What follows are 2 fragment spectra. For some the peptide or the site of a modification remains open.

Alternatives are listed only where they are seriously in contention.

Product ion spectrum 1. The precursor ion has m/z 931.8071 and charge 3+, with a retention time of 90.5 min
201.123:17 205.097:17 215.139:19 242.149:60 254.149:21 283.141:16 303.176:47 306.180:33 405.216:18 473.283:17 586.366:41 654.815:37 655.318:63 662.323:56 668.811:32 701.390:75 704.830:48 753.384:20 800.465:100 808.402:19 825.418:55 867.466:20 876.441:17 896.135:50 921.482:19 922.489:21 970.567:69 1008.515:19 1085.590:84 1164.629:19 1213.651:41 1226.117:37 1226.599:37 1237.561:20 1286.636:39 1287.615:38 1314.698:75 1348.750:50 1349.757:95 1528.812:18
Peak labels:
- y3 +GAR, 303.18
- y5 +AV, 473.28
- y6 +L, 586.37
- y7 +D, 701.39
- y8 +V, 800.47
- y10 +GL, 970.57
- y11 +D, 1085.59
- y12 +Q, 1213.65
- y13 +T, 1314.70
- b2 +LQ, 242.15
- b3 +Y, 405.22
- b7, 808.40
- b8 +L, 921.48
- b9 +S, 1008.52
- int(LS), 201.12
- int(FG), 205.10
- int(LT), 215.14
- b8 iso1, 922.49
Sequence: LQYFGQALSGGQ(deam)DLTQDGLVDLAVGAR
Estimated confidence: 0.50
Close rivals: LQYFGQALSGGQDLTQDGLVDLAVGAR as its M+1 isotope (0.50)
Deamidation and a 13C precursor both add about 1 Da.

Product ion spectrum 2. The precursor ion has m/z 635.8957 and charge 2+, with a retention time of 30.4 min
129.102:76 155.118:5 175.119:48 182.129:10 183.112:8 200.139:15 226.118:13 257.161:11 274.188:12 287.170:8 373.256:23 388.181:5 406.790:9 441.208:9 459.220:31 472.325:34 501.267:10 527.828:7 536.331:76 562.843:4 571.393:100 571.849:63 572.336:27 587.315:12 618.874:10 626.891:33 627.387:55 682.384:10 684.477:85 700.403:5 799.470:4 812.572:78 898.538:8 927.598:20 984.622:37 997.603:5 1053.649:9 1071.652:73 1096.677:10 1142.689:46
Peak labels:
- y1 +R, 175.12
- y2 +V, 274.19
- y3 +V, 373.26
- y4 +V, 472.33
- y5 +V, 571.39
- y6 +I, 684.48
- y7 +K, 812.57
- y7^2+, 406.79
- y8 +D, 927.60
- y9 +G, 984.62
- y10 +S, 1071.65
- y10^2+, 536.33
- y11 +A, 1142.69
- y11^2+, 571.85
- b2 +KA, 200.14
- b3 +S, 287.17
- b5 +GD, 459.22
- b6 +K, 587.32
- b7 +I, 700.40
- b8 +V, 799.47
- b9 +V, 898.54
- b10 +V, 997.60
- b11 +V, 1096.68
- y2-NH3, 257.16
- y10-H2O, 1053.65
- y11-H2O^2+, 562.84
- b2-H2O, 182.13
- b2-NH3, 183.11
- b5-H2O, 441.21
- b7-H2O, 682.38
- prec-H2O^2+, 626.89
- prec-NH3^2+, 627.39
- int(SGDK), 388.18
Sequence: KASGDKIVVVVR
Estimated confidence: 0.99
Formula: C56H103N17O16
Calculated mass: 1269.7769 Da
Mass error: -0.0 ppm

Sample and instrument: The sample under study is from Homo sapiens. Proteolysis was carried out with trypsin. Fragment ions were generated by HCD.